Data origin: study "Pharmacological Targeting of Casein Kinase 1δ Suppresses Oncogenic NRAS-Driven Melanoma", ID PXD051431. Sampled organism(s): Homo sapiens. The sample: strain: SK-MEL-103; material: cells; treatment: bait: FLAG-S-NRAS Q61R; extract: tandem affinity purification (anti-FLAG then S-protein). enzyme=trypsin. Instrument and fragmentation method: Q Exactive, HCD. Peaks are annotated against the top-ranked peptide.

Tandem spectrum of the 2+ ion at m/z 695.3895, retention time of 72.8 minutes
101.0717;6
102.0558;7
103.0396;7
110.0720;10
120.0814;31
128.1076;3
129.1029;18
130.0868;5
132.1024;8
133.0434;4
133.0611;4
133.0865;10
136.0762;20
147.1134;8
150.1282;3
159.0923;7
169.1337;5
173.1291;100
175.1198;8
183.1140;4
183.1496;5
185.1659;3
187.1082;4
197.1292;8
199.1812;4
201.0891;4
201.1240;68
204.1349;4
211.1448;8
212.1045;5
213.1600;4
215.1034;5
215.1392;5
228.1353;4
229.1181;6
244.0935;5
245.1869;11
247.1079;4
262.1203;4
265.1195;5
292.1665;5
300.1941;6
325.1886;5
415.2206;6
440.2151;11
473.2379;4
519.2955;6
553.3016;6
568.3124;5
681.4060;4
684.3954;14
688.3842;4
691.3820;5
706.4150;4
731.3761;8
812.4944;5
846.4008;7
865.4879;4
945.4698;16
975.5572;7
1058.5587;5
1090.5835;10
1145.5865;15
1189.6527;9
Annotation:
- y1, 132.1024
- Y immonium, 136.0762
- a2, 173.1291
- b2-H2O, 183.1140
- int. IV-CO, 185.1659
- int. VD-CO, 187.1082
- b2, 201.1240
- int. PN, 212.1045
- int. IV, 213.1600
- int. VD, 215.1034
- int. NL, 228.1353
- int. LD, 229.1181
- y2, 245.1869
- int. YK, 292.1665
- b3, 300.1941
- int. PNL, 325.1886
- b4, 415.2206
- int. PNLD, 440.2151
- int. PNLDL, 553.3016
- y6, 684.3954
- y7, 812.4944
- y8, 975.5572
- y9, 1090.5835
- b10, 1145.5865
- y10, 1189.6527
Best hit: SIVDYKPNLDLL - 0.99
Mods: none
Elemental formula: C64H104N14O20
Theoretical neutral mass: 1388.7551 Da
Mass error: +6.7 ppm
Share of listed intensity explained: 56%
Backbone bonds with an ion: 7 of 11
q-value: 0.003
Source protein: Alpha-actinin-4 (ACTN4, O43707)
Protein positions: 696-707
Organism: Homo sapiens
Residues the ladder does not order: S1-I2, P7-D10